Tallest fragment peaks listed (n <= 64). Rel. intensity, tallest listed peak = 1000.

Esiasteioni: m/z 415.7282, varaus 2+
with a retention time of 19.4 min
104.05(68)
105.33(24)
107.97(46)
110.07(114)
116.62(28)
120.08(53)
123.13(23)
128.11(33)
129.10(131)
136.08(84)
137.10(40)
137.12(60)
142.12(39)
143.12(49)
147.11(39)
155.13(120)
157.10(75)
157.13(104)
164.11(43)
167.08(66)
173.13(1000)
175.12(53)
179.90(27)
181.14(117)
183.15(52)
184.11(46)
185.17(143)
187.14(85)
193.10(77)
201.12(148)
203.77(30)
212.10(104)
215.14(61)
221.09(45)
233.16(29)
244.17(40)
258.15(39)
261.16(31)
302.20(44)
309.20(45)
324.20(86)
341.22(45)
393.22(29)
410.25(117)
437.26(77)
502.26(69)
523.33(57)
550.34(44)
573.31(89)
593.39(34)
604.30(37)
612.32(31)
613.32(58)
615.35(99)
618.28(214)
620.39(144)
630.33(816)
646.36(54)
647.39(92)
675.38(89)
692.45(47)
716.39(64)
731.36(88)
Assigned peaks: 181.14 is y1 +R(+6) | 309.20 is y3 +GA | 410.25 is y4 +T | 573.31 is y5 +Y | 630.33 is y6 +G | 201.12 is b2 +SL | 258.15 is b3 +G | 164.11 is y1-NH3 | 393.22 is y4-NH3 | 612.32 is y6-H2O | 173.13 is a2 | 193.10 is internal GY-CO | 221.09 is internal GY | 136.08 is Imm-Y
Ranked matches: {"SLGYTGAR(+6)": 0.99}
Mods: a heavy SILAC label on R8 | Elemental formula: C29[13C]6H57N11O12 | Calculated monoisotopic mass: 829.4389 Da | Error: +3.5 ppm | Matched intensity: 45% | Cleavages seen: 5 of 7 | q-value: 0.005 | Taxon: Homo sapiens | Observed mass: 829.442 Da | Order taken from the database: S1-L2, G6-A7

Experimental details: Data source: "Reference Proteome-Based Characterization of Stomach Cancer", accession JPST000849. The sample comes from Homo sapiens. Quantitative proteomic characterization of stomach (gastric) cancer cell lines using a SILAC-labelled reference proteome as an internal standard. Several gastric cancer cell lines (SNU-1, SNU-5, SNU-16, MKN-45, MKN-74) were analysed with replicates and peptide fractionation. Experimental condition: strain: MKN-74; material: cells; health: stomach cancer; fraction: fraction 7. Protein digestion was performed with trypsin. The instrument in this experiment was Q Exactive; ions were fragmented by HCD.